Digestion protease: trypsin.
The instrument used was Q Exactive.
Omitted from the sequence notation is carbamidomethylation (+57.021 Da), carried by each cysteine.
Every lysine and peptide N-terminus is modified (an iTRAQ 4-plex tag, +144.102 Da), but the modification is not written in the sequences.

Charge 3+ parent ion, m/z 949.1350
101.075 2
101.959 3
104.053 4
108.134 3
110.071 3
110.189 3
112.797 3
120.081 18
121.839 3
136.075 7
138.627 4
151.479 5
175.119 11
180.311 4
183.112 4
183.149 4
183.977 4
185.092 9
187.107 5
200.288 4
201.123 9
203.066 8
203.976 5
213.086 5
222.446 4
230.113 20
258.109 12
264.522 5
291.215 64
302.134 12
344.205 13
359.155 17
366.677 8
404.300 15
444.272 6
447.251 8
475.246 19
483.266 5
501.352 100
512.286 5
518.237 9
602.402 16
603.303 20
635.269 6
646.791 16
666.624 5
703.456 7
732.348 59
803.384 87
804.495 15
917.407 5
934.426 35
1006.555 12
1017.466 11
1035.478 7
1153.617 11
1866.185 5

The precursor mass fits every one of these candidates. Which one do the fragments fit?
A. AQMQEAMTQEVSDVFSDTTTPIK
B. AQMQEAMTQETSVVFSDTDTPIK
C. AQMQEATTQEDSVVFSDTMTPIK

Candidate A. Compare the matched b and y ions: 14 for A, 11 for B and 9 for C.

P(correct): 99%
Fragment assignments:
104.05 → imm(M)
120.08 → imm(F)
187.11 → internal VS
203.07 → internal SD
230.11 → internal TQ
258.11 → internal QE
291.22 → y1
302.13 → internal VSD
344.21 → b2
359.16 → internal TQE
404.30 → y2
447.25 → a3
475.25 → b3
501.35 → y3
602.40 → y4
603.30 → b4
732.35 → b5
803.38 → b6
804.50 → y6
917.41 → b7-NH3
934.43 → b7
1006.56 → y8
1017.47 → b8-H2O
1035.48 → b8
1153.62 → y9